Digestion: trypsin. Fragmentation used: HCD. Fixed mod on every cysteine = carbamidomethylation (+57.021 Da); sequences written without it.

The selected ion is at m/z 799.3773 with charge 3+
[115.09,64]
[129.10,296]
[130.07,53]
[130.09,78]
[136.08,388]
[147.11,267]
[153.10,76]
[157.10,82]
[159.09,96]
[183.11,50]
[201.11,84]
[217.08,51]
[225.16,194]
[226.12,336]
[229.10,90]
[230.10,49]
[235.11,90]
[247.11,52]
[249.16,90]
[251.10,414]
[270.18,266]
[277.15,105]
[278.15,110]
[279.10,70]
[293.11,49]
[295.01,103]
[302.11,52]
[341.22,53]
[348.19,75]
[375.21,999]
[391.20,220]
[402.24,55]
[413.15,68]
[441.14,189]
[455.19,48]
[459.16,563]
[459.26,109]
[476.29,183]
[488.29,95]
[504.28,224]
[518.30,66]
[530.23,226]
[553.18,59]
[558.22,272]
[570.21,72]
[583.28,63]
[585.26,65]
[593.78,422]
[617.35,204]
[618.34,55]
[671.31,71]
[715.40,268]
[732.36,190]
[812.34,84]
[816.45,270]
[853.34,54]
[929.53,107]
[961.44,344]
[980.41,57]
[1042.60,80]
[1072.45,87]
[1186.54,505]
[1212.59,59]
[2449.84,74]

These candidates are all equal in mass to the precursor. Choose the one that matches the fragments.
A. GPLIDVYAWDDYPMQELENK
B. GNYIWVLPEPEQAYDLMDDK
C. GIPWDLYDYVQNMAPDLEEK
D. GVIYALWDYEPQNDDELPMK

Choice D (GVIYALWDYEPQNDDELPMK). b and y ions matched in the spectrum: 1 for A, 1 for B, 1 for C and 11 for D.

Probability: 99%
Ion assignments: {"129.10": "a2", "130.09": "y1-NH3", "136.08": "imm(Y)", "147.11": "y1", "157.10": "b2", "159.09": "imm(W)", "201.11": "int. PM-CO", "226.12": "int. PQ", "229.10": "int. PM", "235.11": "int. YA", "249.16": "int. IY-CO", "251.10": "int. DY-CO", "270.18": "b3", "277.15": "int. IY", "278.15": "y2", "279.10": "int. DY", "293.11": "int. YE", "302.11": "int. WD", "348.19": "int. IYA", "375.21": "y3", "455.19": "int. PQND", "476.29": "a5", "488.29": "y4", "504.28": "b5", "585.26": "y10-NH3²⁺", "593.78": "y10²⁺", "732.36": "y6", "961.44": "y8", "1072.45": "y9-NH3", "1186.54": "y10"}